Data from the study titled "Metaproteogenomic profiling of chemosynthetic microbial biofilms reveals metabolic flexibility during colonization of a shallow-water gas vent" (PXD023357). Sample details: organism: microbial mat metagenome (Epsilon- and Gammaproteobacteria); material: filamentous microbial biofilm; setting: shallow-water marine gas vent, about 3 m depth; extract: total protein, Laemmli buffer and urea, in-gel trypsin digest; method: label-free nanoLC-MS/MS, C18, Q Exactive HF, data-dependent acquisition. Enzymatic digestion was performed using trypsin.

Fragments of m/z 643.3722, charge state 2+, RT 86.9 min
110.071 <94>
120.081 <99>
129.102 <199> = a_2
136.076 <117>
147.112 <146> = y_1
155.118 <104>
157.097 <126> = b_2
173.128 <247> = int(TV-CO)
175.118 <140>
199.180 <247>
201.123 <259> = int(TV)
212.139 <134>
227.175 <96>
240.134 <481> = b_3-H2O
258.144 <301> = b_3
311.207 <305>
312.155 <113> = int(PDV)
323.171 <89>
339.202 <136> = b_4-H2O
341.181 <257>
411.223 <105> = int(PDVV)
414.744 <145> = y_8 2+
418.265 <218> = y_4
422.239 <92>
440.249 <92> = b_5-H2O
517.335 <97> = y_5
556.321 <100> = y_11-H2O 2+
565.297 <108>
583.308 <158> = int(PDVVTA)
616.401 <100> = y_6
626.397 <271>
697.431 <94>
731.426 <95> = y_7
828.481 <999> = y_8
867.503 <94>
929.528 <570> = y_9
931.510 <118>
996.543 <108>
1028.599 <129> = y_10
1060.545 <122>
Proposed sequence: VGTVTPDVVTAVK - 99%
Mass error: +0.7 ppm; Bonds covered: 9 of 12; Order not shown by the fragments: V1-G2, T10-V12